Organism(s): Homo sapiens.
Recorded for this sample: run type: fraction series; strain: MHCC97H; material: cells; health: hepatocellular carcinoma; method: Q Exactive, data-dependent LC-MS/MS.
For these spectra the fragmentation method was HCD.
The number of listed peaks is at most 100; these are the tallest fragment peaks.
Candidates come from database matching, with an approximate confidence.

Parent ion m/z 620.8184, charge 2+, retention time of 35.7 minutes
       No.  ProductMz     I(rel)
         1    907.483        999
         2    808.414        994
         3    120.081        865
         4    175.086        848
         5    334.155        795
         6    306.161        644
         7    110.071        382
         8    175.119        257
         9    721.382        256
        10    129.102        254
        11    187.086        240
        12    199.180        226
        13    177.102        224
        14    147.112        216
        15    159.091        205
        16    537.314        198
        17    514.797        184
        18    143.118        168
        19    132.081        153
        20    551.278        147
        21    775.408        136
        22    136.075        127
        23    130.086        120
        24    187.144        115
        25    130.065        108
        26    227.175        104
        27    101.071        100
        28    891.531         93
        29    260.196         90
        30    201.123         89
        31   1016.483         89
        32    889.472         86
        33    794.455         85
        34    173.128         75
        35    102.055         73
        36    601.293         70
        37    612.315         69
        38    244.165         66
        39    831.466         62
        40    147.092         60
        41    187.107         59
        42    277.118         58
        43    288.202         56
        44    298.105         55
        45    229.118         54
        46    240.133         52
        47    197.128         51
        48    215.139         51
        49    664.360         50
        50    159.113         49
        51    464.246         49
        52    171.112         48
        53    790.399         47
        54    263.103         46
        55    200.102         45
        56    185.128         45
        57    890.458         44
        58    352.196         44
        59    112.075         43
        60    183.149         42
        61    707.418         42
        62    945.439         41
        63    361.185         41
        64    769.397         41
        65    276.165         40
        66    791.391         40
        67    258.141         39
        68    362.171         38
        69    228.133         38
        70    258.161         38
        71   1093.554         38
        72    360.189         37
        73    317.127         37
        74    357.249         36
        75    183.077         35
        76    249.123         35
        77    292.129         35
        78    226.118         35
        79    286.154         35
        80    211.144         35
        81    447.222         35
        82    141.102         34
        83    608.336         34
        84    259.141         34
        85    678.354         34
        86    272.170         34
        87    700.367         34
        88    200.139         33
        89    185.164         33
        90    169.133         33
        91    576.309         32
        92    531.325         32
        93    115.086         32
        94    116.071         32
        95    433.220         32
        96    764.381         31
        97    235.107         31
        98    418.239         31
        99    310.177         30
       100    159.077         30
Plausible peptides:
1. FWVSGLSSTTR: 0.99
Molecular formula: C56H85N15O17 | Theoretical neutral mass: 1239.6248 Da | Mass error: -2.0 ppm | Share of listed intensity explained: 50% | Backbone bonds with an ion: 9 of 10 | Organism: Homo sapiens | Observed mass: 1239.622 Da | Order not fixed by the main ion series: S8-T9
Fragment matches: 175.119 y1; 276.165 y2; 464.246 y4; 551.278 y5; 664.360 y6; 721.382 y7; 808.414 y8; 907.483 y9; 1093.554 y10; 334.155 b2; 433.220 b3; 259.141 y2-NH3; 360.189 y3-NH3; 447.222 y4-NH3; 790.399 y8-H2O; 791.391 y8-NH3; 889.472 y9-H2O; 890.458 y9-NH3; 306.161 a2; 143.118 int(GL-CO); 159.113 int(VS-CO); 171.112 int(GL); 173.128 int(LS-CO); 187.107 int(VS); 201.123 int(LS); 258.161 int(WV-CO); 286.154 int(WV); 120.081 imm. F; 159.091 imm. W